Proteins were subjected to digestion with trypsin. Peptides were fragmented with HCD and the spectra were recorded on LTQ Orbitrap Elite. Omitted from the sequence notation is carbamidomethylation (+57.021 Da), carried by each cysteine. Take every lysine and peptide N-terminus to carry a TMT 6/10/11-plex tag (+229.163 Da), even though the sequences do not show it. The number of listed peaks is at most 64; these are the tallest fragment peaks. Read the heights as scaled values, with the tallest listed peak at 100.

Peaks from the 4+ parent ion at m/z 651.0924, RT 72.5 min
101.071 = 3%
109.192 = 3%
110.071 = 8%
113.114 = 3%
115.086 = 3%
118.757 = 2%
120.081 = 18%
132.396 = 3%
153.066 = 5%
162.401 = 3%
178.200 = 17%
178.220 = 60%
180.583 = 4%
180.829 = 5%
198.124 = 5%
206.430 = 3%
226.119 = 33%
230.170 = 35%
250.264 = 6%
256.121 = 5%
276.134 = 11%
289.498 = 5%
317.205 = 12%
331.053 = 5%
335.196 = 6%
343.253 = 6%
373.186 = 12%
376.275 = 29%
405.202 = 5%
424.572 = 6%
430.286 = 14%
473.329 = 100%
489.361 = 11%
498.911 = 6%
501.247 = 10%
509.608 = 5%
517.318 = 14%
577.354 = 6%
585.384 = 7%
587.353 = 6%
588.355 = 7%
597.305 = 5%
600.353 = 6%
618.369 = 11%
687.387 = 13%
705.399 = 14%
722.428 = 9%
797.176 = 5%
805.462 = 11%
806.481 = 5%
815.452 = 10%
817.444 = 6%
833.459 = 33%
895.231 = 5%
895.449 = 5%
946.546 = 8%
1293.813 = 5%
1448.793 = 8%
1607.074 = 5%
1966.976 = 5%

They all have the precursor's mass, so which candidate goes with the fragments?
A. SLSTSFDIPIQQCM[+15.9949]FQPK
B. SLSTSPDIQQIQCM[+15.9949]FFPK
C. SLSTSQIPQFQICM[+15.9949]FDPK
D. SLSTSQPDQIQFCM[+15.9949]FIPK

Answer C: SLSTSQIPQFQICM[+15.9949]FDPK.

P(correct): 95%
What each peak is: y2+ 473.329, tag ion 230.170, internal PQ 226.119, b6+ 833.459, y1+ 376.275, imm F 120.081, b5+ 705.399, b3+ 517.318, b2+ 430.286, b5-H2O+ 687.387, b1+ 317.205, internal PQF 373.186, internal QF 276.134, b4+ 618.369, a6+ 805.462, b6-H2O+ 815.452, internal PQFQ 501.247, b7+ 946.546, y3+ 588.355, b4-H2O+ 600.353, internal PQ-CO 198.124, y14-NH3+ 1966.976, imm Q 101.071